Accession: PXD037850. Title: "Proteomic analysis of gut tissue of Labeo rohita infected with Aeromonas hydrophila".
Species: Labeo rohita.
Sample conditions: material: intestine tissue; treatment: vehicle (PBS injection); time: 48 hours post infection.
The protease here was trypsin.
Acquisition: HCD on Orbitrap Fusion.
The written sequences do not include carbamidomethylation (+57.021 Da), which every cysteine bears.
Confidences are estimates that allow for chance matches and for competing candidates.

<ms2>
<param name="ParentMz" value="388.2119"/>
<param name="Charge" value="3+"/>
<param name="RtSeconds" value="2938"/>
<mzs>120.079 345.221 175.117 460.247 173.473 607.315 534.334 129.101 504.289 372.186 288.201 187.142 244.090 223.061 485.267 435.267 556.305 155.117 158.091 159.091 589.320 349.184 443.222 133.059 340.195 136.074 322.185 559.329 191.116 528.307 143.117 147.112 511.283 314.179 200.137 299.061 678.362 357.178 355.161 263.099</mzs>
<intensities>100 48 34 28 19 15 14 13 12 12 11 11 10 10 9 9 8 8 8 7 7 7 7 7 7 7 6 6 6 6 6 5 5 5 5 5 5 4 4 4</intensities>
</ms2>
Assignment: KNELAFDGLR
ID confidence: 0.99
Mods: none; Calculated monoisotopic mass: 1161.6142 Da; Precursor mass error: -0.3 ppm; Intensity explained: 61%; Bonds covered: 7 of 9; Neutral mass: 1161.614 Da; Order taken from the database: K1-E3
Assignments:
| m/z | ion |
|---|---|
| 175.117 | y1+ |
| 288.201 | y2+ |
| 345.221 | y3+ |
| 460.247 | y4+ |
| 607.315 | y5+ |
| 372.186 | b3+ |
| 485.267 | b4+ |
| 556.305 | b5+ |
| 158.091 | y1-NH3+ |
| 443.222 | y4-NH3+ |
| 355.161 | b3-NH3+ |
| 528.307 | a5+ |
| 244.090 | int NE |
| 263.099 | int FD |
| 120.079 | imm. F |